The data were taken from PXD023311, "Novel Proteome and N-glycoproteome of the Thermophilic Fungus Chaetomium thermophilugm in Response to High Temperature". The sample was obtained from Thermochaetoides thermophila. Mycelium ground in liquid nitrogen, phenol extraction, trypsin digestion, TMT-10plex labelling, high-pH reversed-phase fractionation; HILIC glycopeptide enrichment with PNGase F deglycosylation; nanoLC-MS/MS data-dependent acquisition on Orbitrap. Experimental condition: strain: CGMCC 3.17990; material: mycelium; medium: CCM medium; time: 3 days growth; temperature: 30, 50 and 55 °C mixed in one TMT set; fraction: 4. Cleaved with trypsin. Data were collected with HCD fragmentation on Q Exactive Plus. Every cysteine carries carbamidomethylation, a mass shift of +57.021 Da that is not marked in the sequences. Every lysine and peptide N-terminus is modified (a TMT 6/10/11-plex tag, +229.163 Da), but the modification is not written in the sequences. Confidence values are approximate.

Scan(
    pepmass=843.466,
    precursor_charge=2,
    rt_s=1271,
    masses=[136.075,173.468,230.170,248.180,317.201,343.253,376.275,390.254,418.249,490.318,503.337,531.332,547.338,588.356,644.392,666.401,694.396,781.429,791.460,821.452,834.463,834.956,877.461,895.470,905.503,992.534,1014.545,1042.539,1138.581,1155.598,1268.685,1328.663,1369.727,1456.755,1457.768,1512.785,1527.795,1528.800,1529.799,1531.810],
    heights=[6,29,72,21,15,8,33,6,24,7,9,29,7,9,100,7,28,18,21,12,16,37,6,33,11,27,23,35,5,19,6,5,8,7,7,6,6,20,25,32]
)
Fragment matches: 136.08 imm. Y; 230.17 tag ion; 317.20 b1; 376.28 y1; 390.25 a2; 418.25 b2; 490.32 y2; 503.34 a3; 531.33 b3; 547.34 y3; 644.39 y4; 666.40 a4; 694.40 b4; 781.43 b5; 791.46 y5; 834.46 p-H2O++; 834.96 p-NH3++; 877.46 b6-H2O; 895.47 b6; 905.50 y6; 992.53 y7; 1014.55 a7; 1042.54 b7; 1138.58 y8-NH3; 1155.60 y8; 1268.69 y9; 1369.73 y10
Suggested sequence: STLYSNFPGNK (firm, 99%)
Modifications: only the fixed ones
Cleavages seen: 10 of 10
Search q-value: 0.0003
Taxon: Chaetomium thermophilum
Precursor neutral mass: 1684.917 Da